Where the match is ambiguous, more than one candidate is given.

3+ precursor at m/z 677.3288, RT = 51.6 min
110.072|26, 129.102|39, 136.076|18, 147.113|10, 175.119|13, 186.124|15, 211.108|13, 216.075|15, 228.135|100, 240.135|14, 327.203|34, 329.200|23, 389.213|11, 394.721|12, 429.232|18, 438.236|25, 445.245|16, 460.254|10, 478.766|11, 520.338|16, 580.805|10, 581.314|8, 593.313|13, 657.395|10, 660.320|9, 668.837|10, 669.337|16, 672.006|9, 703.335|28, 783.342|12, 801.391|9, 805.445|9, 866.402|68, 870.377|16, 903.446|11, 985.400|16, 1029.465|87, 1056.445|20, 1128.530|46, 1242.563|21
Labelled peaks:
* 110.072 = imm. H
* 136.076 = imm. Y
* 175.119 = y1
* 329.200 = b5 2+
* 394.721 = b6 2+
* 429.232 = b7-H2O 2+
* 438.236 = b7 2+
* 478.766 = b8-H2O 2+
* 520.338 = b4
* 580.805 = b10 2+
* 657.395 = b5
* 783.342 = y6
* 870.377 = y7
* 985.400 = y8
* 1056.445 = y9
Best candidate: LRLHHMSVADSGEYVC[Carbamidomethyl]R [confident]
Chemical formula: C85H136N28O26S2 | Calculated monoisotopic mass: 2028.9622 Da | Backbone bonds with an ion: 9 of 16 | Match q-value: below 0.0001 | Residues the ladder does not order: L1-H4, G12-C16

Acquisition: The sample material stems from Mus musculus. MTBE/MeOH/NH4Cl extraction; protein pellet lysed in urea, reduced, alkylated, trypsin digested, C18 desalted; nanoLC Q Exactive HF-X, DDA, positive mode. The protease here was trypsin. For these measurements the instrument was Q Exactive HF-X and fragmentation was done by HCD.